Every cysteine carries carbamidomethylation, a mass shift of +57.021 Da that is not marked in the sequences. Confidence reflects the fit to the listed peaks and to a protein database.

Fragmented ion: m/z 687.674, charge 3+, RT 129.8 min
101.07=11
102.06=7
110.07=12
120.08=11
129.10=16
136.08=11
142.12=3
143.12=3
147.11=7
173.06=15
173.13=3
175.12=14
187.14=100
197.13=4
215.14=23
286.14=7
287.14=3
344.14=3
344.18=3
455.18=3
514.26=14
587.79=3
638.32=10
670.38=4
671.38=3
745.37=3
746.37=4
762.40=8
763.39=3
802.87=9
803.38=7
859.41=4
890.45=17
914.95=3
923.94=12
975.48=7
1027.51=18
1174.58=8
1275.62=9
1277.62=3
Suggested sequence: TIELDDVTFHQCVNLTR
Confidence: very strong, 99%
Modified residues: only the fixed ones
Calculated mass: 2059.9997 Da
Bonds covered: 10 of 16
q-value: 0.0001
Order not shown by the fragments: T1-I2, D6-V7, C12-T16
Peak identities: a(2) = 187.14, b(2) = 215.14, y(8) = 1027.51, y(7) = 890.45, y(1) = 175.12, y(8)++ = 514.26, immonium H = 110.07, y(15)++ = 923.94, immonium Q = 101.07, immonium F = 120.08, y(10)++ = 638.32, y(10) = 1275.62, y(13)++ = 802.87, y(6) = 762.40, y(9) = 1174.58, immonium E = 102.06, b(2)-H2O = 197.13, y(14)++ = 859.41, b(3) = 344.18, int(LDD) = 344.14, y(15)-H2O++ = 914.95, y(9)++ = 587.79, y(12)++ = 745.37

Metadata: The proteins were cleaved with trypsin. Mass spectrometer used: Q Exactive.